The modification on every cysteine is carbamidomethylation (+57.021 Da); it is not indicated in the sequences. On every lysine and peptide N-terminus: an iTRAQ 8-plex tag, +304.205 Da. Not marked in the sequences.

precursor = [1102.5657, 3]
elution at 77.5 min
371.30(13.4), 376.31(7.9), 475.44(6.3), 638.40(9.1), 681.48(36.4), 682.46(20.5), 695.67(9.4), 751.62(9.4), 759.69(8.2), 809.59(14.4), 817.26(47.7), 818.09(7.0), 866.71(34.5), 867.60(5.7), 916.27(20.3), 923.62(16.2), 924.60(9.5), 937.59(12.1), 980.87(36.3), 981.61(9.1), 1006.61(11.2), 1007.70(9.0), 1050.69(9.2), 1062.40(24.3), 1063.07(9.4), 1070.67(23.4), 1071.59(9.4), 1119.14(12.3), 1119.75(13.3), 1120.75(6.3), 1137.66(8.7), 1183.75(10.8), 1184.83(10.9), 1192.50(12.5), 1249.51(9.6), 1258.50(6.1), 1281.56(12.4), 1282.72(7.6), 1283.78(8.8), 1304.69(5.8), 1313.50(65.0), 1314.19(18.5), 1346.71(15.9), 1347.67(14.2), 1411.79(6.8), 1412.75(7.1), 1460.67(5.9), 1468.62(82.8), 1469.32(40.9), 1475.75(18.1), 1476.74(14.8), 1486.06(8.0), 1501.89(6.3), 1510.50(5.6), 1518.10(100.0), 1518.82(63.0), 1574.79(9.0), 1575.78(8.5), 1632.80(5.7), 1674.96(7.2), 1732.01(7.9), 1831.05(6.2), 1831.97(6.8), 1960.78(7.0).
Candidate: AVYLGELSHDQDVVEYIM(ox)NQPNVVPR
Estimated probability: 0.99
Elemental formula: C139[13C]7H229N38[15N]O46S | Bonds covered: 20 of 25 | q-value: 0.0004 | Measured neutral mass: 3304.675 Da
What each peak is: {"371.30": "y3", "376.31": "b1", "475.44": "b2", "638.40": "b3", "681.48": "y6", "682.46": "y6 13C", "695.67": "b10^2", "751.62": "b4", "759.69": "b11^2", "809.59": "y7", "817.26": "b12^2", "866.71": "b13^2", "916.27": "b14^2", "923.62": "y8", "924.60": "y8 13C", "937.59": "b6", "980.87": "b15^2", "1050.69": "b7", "1062.40": "b16^2", "1070.67": "y9", "1071.59": "y9 13C", "1119.75": "b8-H2O or y19-H2O^2", "1137.66": "b8", "1183.75": "y10", "1192.50": "b18^2", "1249.51": "b19^2 or y21^2", "1313.50": "b20^2", "1346.71": "y11", "1347.67": "y11 13C", "1468.62": "b23^2", "1475.75": "y12", "1476.74": "y12 13C", "1518.10": "b24^2", "1574.79": "y13", "1575.78": "y13 13C", "1632.80": "b12", "1732.01": "b13", "1831.05": "b14", "1831.97": "b14 13C"}

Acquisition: Organism of origin: Rattus rattus. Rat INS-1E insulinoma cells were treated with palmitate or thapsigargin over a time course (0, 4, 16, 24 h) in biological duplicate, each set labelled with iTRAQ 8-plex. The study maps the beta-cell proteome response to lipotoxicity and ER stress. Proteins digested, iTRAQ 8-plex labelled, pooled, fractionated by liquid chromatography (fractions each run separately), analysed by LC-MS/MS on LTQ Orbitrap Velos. Sample details: material: INS-1E insulinoma cells; strain: INS-1E. Proteins were digested with trypsin. Acquired on LTQ Orbitrap Velos with CID. Fragment tolerance: 0.5 m/z.